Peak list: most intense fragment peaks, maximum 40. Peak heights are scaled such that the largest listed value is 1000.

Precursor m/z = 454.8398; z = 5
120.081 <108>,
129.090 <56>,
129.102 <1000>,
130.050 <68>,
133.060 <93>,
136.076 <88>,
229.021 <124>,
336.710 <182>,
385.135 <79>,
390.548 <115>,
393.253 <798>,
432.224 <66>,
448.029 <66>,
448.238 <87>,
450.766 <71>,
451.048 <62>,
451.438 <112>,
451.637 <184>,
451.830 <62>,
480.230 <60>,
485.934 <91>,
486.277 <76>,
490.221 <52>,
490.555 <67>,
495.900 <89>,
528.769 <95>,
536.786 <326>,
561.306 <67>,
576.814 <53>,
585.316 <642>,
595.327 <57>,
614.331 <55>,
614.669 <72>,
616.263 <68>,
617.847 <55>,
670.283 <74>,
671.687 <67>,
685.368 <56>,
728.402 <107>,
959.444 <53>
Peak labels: {"internal PGDD": 385.135, "y10+++": 390.548, "y6++": 393.253, "y7++": 450.766, "precursor-NH3^5": 451.438, "precursor-NH3^5 M+1": 451.637, "y13+++": 485.934, "b15+++": 495.900, "y9++": 536.786, "y10++": 585.316, "y16+++": 595.327, "y17+++": 614.331, "y17+++ M+1": 614.669, "b6": 616.263, "y19+++": 671.687, "y13++": 728.402}
Top candidate: KEGDGEAKSAKPGDDVRERII (very likely)
Modified residues: none
Error: -1.6 ppm
Share of listed intensity explained: 51%
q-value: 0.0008
Protein's organism: Homo sapiens
Precursor neutral mass: 2269.163 Da
Order not shown by the fragments: K1-E2, G3-D4, A7-K8, S9-K11, G13-D14, V16-I21

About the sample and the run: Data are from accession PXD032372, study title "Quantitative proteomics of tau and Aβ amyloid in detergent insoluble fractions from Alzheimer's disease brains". The specimen is from Homo sapiens. Experimental condition: material: frontal cortex; clinical group: Alzheimer's disease. Cleavage enzyme: Lys-N. The peptide ions were fragmented by HCD; the mass spectrometer was Orbitrap Eclipse.